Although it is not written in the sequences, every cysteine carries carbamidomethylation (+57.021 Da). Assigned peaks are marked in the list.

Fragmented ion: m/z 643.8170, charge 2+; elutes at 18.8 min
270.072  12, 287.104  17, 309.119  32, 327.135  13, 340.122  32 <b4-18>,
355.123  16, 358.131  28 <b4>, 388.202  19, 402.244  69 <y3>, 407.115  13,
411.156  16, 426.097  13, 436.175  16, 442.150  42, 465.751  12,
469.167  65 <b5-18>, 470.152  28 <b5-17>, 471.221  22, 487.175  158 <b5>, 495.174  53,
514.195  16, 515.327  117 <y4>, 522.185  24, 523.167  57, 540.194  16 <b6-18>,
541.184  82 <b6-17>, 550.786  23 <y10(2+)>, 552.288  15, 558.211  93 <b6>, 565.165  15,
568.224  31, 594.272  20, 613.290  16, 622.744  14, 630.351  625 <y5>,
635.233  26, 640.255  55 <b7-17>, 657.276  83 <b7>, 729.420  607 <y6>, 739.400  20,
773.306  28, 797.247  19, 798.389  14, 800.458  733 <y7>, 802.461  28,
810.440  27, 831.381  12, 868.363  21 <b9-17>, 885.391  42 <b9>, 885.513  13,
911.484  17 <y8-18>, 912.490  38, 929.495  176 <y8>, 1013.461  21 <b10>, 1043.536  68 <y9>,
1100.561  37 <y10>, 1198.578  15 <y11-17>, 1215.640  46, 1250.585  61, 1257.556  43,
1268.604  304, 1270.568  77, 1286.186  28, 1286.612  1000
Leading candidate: ADGNEAVDIQVR [almost certain, 99%]
Calculated monoisotopic mass: 1285.6262 Da
Mass error: -5.3 ppm
Bonds covered: 9 of 11
Protein: Phosphoglycerate mutase-like protein (PDIGIT_LOCUS15704, A0A9W4UXF6)
Residues: 542-553
Species: Periconia digitata
Residues whose order the peaks leave open: A1-D2, V11-R12

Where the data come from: The material is from Periconia digitata. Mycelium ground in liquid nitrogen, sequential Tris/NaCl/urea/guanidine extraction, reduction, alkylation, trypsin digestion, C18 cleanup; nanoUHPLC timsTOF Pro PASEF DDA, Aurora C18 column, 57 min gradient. Sample details: strain: Y3 (CNCM I-4278); material: mycelium. Peptides were produced with trypsin as the protease. Instrument for these spectra: timsTOF Pro.